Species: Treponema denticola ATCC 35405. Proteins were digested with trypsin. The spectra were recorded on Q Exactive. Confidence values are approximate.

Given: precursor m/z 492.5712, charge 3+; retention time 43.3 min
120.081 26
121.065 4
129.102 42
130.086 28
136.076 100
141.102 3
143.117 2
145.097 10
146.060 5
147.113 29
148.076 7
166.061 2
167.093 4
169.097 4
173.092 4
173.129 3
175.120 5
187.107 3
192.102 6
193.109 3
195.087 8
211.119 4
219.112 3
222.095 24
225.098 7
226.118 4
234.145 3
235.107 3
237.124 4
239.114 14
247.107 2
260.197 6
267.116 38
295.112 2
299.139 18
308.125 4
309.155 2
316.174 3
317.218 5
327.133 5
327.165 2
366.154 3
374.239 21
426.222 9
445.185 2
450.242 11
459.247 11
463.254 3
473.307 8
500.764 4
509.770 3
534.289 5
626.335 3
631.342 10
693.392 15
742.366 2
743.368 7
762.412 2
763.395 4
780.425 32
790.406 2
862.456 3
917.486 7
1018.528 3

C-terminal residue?
K, that is, lysine.

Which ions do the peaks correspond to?
129.102 [y1-H2O+], 130.086 [y1-NH3+], 136.076 [immonium Y], 147.113 [y1+], 211.119 [internal-TH-CO], 225.098 [internal-HS], 239.114 [internal-TH], 260.197 [y2+], 267.116 [a2+], 295.112 [b2+], 299.139 [internal-YY-CO], 308.125 [internal-SGY], 317.218 [y3+], 327.133 [internal-YY], 374.239 [y4+], 445.185 [internal-HSGY], 450.242 [y9-H2O++], 459.247 [y9++], 473.307 [y5+], 500.764 [y10-H2O++], 509.770 [y10++], 693.392 [y7+], 762.412 [y8-H2O+], 763.395 [y8-NH3+], 780.425 [y8+], 917.486 [y9+], 1018.528 [y10+]

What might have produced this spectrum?
MYYTHSGYVGGLK
Estimated confidence: 0.99

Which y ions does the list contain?
y1, y2, y3, y4, y5, y7, y8, y9 and y10.

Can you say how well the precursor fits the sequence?
+0.2 ppm, based on a calculated m/z of 492.5711.